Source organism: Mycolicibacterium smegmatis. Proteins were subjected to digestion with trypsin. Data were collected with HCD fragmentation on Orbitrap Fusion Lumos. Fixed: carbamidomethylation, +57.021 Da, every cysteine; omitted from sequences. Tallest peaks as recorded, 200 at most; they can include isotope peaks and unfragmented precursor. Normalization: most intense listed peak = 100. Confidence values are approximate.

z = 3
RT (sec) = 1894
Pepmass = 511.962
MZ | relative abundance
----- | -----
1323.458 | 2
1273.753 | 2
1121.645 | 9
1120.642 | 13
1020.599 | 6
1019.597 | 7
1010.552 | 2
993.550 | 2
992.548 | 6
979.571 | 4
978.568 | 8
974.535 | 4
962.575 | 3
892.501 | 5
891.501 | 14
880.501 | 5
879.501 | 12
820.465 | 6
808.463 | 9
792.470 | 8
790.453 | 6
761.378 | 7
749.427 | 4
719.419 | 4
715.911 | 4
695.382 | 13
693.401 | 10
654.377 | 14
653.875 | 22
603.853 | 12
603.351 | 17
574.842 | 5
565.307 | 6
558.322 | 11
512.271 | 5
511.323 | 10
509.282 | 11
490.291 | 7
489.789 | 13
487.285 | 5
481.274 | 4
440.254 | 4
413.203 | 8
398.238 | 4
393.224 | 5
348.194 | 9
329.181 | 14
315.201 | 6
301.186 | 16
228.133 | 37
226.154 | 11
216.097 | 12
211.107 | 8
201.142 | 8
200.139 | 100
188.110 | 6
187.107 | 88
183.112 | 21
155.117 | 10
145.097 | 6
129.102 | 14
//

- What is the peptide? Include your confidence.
  NLTGGIVALHAATKPA
Probability: 0.99

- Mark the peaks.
  187.107 y2 | 188.110 y2 isotope | 200.139 a2 | 201.142 a2 isotope | 211.107 b2-NH3 | 216.097 internal-TGG | 226.154 internal-KP | 228.133 b2 | 301.186 a3 | 315.201 y3 | 329.181 b3 | 348.194 y7^2+ | 393.224 internal-ALHA | 398.238 y4-H2O | 440.254 y9^2+ | 481.274 y10-NH3^2+ | 487.285 y5 | 489.789 y10^2+ | 490.291 y10^2+ isotope | 558.322 y6 | 574.842 y12^2+ | 603.351 y13^2+ | 603.853 y13^2+ isotope | 653.875 y14^2+ | 654.377 y14^2+ isotope | 695.382 y7 | 790.453 y8-H2O | 808.463 y8 | 879.501 y9 | 880.501 y9 isotope | 978.568 y10 | 979.571 y10 isotope